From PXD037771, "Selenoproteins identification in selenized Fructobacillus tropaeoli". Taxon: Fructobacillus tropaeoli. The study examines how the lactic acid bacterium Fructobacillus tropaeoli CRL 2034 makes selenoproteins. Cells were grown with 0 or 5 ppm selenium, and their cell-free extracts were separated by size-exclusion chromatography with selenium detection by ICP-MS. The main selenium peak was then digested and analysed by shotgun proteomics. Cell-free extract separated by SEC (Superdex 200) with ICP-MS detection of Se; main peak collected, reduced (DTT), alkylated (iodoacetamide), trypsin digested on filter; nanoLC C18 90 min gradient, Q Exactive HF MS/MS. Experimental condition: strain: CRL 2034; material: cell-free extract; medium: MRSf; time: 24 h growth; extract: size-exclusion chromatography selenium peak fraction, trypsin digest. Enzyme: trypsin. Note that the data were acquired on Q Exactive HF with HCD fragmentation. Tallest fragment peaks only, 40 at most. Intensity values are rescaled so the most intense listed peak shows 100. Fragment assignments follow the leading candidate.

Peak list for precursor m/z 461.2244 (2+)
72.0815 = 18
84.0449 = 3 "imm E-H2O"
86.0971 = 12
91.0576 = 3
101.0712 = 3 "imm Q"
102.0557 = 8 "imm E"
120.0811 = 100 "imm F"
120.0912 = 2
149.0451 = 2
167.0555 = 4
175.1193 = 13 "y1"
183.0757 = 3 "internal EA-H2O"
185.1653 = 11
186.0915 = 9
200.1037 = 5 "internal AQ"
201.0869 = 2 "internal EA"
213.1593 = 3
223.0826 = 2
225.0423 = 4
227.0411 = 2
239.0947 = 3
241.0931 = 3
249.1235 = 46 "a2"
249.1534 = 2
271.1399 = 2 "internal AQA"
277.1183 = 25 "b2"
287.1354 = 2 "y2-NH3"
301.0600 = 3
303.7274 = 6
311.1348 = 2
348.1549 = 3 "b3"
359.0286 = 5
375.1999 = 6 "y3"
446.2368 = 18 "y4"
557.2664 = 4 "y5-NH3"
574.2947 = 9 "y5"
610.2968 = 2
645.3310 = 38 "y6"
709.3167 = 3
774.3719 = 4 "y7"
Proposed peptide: FEAQAAER, confident, 99%
Monoisotopic mass: 920.4352 Da
Mass error: -1.0 ppm
Explained intensity: 75%
Bonds covered: 6 of 7
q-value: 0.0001
Protein match: Lysine--tRNA ligase (lysS, A0ABN9YSJ0)
Observed mass: 920.434 Da